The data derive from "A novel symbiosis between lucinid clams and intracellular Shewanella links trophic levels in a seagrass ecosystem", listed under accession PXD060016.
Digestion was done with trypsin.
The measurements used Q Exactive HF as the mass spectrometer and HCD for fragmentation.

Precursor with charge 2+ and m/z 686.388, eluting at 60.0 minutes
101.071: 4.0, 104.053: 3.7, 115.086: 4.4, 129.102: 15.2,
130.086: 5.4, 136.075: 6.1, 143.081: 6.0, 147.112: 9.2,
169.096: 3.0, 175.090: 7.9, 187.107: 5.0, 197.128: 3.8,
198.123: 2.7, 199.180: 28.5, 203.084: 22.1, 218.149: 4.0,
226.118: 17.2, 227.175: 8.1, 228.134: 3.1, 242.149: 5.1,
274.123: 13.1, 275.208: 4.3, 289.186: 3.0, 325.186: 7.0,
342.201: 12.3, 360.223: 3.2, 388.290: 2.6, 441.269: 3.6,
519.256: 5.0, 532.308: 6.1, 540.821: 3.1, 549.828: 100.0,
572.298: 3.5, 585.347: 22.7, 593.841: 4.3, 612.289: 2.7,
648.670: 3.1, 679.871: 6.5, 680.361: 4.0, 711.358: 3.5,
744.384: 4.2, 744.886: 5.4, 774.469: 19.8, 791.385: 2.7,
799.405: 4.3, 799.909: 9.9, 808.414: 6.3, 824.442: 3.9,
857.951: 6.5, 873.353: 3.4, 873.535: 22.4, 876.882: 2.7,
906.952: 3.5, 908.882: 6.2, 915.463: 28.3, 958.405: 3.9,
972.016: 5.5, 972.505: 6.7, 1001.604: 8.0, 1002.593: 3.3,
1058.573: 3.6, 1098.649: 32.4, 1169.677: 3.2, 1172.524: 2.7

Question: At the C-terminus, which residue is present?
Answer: Lysine [K].

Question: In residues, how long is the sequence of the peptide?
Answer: Peptide length = 13 residues.

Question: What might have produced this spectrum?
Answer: MAAPQVSAEVLKK (confidence 99%)

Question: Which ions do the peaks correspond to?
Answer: 101.071 [immonium Q] | 104.053 [immonium M] | 115.086 [AA-CO internal] | 129.102 [y1-H2O] | 130.086 [y1-NH3] | 143.081 [AA internal] | 147.112 [y1] | 169.096 [AP internal] | 175.090 [a2] | 187.107 [VS internal] | 198.123 [PQ-CO internal] | 203.084 [b2] | 226.118 [PQ internal] | 228.134 [QV internal] | 274.123 [b3] | 275.208 [y2] | 325.186 [PQV internal] | 342.201 [EVL internal] | 388.290 [y3] | 540.821 [y10-H2O++] | 549.828 [y10++] | 585.347 [y11++] | 774.469 [y7] | 873.535 [y8] | 1001.604 [y9] | 1098.649 [y10] | 1169.677 [y11]

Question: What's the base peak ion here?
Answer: m/z 549.828 is assigned as y10++, that is, the last 10 residues (PQVSAEVLKK), charge 2+.

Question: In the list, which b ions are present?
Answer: b2 and b3.

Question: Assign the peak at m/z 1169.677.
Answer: m/z 1169.677 is y11: the last 11 residues (APQVSAEVLKK), charge 1+.